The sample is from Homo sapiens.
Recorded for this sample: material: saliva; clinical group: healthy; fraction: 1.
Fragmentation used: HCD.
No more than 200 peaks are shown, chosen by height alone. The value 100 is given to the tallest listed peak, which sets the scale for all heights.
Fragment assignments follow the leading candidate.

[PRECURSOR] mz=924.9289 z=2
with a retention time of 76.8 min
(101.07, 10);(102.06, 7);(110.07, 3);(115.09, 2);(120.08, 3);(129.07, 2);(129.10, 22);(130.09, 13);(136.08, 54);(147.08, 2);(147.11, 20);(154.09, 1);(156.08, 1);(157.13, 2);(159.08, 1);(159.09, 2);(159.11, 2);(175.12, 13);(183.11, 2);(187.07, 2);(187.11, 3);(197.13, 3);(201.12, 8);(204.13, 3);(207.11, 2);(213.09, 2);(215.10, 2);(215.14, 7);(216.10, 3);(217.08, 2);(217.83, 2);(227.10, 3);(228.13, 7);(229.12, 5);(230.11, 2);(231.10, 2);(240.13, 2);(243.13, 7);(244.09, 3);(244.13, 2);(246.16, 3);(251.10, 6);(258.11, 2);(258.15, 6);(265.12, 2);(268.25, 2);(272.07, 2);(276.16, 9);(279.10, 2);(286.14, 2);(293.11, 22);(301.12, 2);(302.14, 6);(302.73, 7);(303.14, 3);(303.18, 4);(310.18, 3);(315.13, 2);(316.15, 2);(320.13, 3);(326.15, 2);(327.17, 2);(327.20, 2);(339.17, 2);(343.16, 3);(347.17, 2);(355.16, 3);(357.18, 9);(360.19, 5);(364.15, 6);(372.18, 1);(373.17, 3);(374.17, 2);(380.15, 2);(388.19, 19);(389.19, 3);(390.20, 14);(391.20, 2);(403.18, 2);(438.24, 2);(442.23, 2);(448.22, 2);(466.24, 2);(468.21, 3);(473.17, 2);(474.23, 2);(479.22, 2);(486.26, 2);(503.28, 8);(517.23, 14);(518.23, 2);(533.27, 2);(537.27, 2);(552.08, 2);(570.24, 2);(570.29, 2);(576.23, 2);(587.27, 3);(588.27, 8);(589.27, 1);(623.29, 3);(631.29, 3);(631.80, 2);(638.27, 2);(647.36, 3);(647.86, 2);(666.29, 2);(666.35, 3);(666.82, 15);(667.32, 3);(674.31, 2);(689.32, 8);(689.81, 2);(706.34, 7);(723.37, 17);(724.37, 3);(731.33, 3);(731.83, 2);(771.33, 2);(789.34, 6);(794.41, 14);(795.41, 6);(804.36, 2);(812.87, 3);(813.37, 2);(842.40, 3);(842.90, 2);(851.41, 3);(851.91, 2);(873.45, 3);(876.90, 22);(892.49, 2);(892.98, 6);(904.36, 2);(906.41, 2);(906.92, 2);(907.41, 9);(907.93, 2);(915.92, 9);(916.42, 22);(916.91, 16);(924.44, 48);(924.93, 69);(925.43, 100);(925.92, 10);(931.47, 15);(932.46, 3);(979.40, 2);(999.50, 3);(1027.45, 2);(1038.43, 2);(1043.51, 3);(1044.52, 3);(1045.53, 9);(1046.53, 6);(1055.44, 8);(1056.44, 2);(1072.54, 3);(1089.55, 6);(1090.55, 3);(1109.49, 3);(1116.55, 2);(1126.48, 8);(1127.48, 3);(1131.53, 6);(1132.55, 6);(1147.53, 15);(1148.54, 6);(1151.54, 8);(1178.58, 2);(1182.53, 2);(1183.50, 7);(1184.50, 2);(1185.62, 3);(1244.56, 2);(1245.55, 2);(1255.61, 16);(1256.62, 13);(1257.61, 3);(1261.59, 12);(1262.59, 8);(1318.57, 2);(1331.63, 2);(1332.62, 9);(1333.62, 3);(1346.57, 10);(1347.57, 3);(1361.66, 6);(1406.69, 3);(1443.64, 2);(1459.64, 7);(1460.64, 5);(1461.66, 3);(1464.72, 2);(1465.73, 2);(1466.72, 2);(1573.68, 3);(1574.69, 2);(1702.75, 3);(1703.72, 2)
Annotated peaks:
147.11 y1 +K
276.16 y2 +E
390.20 y3 +N
503.28 y4 +L
666.35 y5 +Y
723.37 y6 +G
794.41 y7 +A
931.47 y8 +H
466.24 y8^2+
1147.53 y10 +SE
1261.59 y11 +N
631.29 y11^2+
1332.62 y12 +A
666.82 y12^2+
731.33 y13^2+ +E
812.87 y14^2+ +Y
388.19 b3 +(pyro)-QLY
517.23 b4 +E
588.27 b5 +A
789.34 b7 +NS
1055.44 b9 +EH
1126.48 b10 +A
1183.50 b11 +G
1346.57 b12 +Y
1459.64 b13 +L
1573.68 b14 +N
1702.75 b15 +E
129.10 y1-18
130.09 y1-17
258.15 y2-18
372.18 y3-18
373.17 y3-17
486.26 y4-17
706.34 y6-17
1244.56 y11-17
1443.64 y13-18
804.36 y14-17^2+
207.11 b2-18
771.33 b7-18
1038.43 b9-17
197.13 a2
360.19 a3
1027.45 a9
1318.57 a12
915.92 prec-18^2+
916.42 prec-17^2+
924.93 prec^2+
129.07 internal-AG
216.10 internal-NE-28
217.08 internal-SE
228.13 internal-LN
244.09 internal-NE
265.12 internal-YE-28
293.11 internal-YE
315.13 internal-EAN
339.17 internal-LNE-18
357.18 internal-LNE
364.15 internal-YEA
391.20 internal-YLN
101.07 immonium Q
102.06 immonium E
110.07 immonium H
136.08 immonium Y
374.17 y3-17 M+1
389.19 b3 M+1
518.23 b4 M+1
589.27 b5 M+1
631.80 y11^2+ M+1
667.32 y12^2+ M+1
724.37 y6 M+1
731.83 y13^2+ M+1
795.41 y7 M+1
813.37 y14^2+ M+1
916.91 prec-17^2+ M+1
925.43 prec^2+ M+1
925.92 prec^2+ M+2
1056.44 b9 M+1
1127.48 b10 M+1
1148.54 y10 M+1
1262.59 y11 M+1
1333.62 y12 M+1
1347.57 b12 M+1
1460.64 b13 M+1
1574.69 b14 M+1
Candidate sequences:
1. (pyro)-QLYEANSEHAGYLNEK (prob. 0.99)
Modifications: cyclisation to pyroglutamate on the N-terminus | Precursor error: +5.8 ppm | Cleavages seen: 14 of 15 | Protein: SPARC-like protein 1 (SPARCL1, Q14515) | Protein positions: 537-552 | Observed mass: 1847.843 Da | Order taken from the database: Q1-L2